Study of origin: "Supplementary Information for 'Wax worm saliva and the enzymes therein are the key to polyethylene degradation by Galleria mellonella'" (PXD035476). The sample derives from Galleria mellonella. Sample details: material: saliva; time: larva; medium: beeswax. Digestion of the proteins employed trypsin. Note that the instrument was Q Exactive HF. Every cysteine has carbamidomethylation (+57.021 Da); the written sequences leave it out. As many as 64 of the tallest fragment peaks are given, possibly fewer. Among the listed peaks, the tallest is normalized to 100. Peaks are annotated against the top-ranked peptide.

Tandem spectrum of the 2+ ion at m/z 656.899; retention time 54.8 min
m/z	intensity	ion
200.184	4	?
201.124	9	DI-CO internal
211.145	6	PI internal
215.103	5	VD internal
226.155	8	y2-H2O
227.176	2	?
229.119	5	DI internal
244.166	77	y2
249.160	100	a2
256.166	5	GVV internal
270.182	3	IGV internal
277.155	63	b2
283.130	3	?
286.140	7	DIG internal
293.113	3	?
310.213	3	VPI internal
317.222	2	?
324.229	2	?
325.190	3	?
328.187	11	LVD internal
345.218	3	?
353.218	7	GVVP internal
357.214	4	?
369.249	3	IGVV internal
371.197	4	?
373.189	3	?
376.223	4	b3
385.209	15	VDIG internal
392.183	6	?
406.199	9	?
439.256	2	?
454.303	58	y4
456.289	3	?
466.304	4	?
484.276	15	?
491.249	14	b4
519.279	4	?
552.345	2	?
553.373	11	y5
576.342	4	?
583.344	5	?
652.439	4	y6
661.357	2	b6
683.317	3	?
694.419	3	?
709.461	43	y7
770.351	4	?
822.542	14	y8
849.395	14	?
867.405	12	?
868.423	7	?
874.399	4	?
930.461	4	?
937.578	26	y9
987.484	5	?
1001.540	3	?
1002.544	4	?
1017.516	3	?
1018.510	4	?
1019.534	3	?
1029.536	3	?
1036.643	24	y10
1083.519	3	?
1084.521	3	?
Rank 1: YLVDIGVVPIPK
Match probability: 99%
Competing matches: none in contention
PTMs: none; Monoisotopic mass: 1311.7802 Da; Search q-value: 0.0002; Species: Galleria mellonella; Stretches of unproven order: Y1-L2, P9-I10, P11-K12